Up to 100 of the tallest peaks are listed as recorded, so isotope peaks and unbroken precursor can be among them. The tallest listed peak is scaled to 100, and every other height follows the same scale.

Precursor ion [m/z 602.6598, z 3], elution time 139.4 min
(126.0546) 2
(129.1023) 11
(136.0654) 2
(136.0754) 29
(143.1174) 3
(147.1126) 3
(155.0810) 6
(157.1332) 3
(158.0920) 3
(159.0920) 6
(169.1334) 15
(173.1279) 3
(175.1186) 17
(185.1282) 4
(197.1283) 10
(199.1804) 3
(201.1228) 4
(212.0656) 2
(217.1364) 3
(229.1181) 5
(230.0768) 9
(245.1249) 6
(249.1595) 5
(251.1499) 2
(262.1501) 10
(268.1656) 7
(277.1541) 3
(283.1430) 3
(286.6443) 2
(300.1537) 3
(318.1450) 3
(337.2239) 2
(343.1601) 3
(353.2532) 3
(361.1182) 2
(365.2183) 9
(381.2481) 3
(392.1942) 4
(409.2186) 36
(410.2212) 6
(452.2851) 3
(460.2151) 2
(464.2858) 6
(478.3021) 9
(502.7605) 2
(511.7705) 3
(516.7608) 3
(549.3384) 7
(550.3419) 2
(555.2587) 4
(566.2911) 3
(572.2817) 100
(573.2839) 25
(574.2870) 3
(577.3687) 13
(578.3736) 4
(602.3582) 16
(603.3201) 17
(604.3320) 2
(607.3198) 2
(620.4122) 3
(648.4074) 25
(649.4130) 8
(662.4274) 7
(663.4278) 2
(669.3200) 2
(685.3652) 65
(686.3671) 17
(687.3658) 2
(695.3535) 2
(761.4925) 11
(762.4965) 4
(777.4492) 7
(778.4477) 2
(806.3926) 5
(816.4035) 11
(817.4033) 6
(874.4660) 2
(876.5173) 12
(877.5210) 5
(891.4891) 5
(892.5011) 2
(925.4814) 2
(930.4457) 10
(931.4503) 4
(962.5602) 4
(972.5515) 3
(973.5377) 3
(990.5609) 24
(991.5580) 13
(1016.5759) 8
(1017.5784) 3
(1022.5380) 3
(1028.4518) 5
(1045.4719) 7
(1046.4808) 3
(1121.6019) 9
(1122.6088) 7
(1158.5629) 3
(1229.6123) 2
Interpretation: VPPGLLALDNMLYFSR (99%)
Precursor error: +1.7 ppm
Intensity explained: 81%
Assignments: 136.0754 -> imm. Y | 155.0810 -> internal PG | 157.1332 -> internal LA-28 | 158.0920 -> y1-17 | 169.1334 -> a2 | 175.1186 -> y1 | 185.1282 -> internal LA | 197.1283 -> b2 | 201.1228 -> internal LD-28 | 229.1181 -> internal LD | 230.0768 -> internal DN | 245.1249 -> y2-17 | 249.1595 -> internal LY-28 | 262.1501 -> y2 | 268.1656 -> internal PGL | 277.1541 -> internal LY | 286.6443 -> y4^2+ | 300.1537 -> internal ALD | 343.1601 -> internal LDN | 361.1182 -> internal DNM | 365.2183 -> internal PPGL | 381.2481 -> internal PGLL | 392.1942 -> y3-17 | 409.2186 -> y3 | 410.2212 -> y3 isotope | 452.2851 -> internal PGLLA | 464.2858 -> b5 | 478.3021 -> internal PPGLL | 549.3384 -> internal PPGLLA | 550.3419 -> internal PPGLLA isotope | 555.2587 -> y4-17 | 572.2817 -> y4 | 573.2839 -> y4 isotope | 574.2870 -> y4 2nd isotope | 577.3687 -> b6 | 578.3736 -> b6 isotope | 620.4122 -> a7 | 648.4074 -> b7 | 649.4130 -> b7 isotope | 685.3652 -> y5 | 686.3671 -> y5 isotope | 687.3658 -> y5 2nd isotope | 761.4925 -> b8 | 762.4965 -> b8 isotope | 816.4035 -> y6 | 817.4033 -> y6 isotope | 876.5173 -> b9 | 877.5210 -> b9 isotope | 930.4457 -> y7 | 931.4503 -> y7 isotope | 962.5602 -> a10 | 972.5515 -> b10-18 | 973.5377 -> b10-17 | 990.5609 -> b10 | 991.5580 -> b10 isotope | 1028.4518 -> y8-17 | 1045.4719 -> y8 | 1046.4808 -> y8 isotope | 1121.6019 -> b11 | 1122.6088 -> b11 isotope | 1158.5629 -> y9

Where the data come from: Species in the dataset: Homo sapiens and Mus musculus. Proteins were digested with trypsin. What were the spectra measured on? Q Exactive.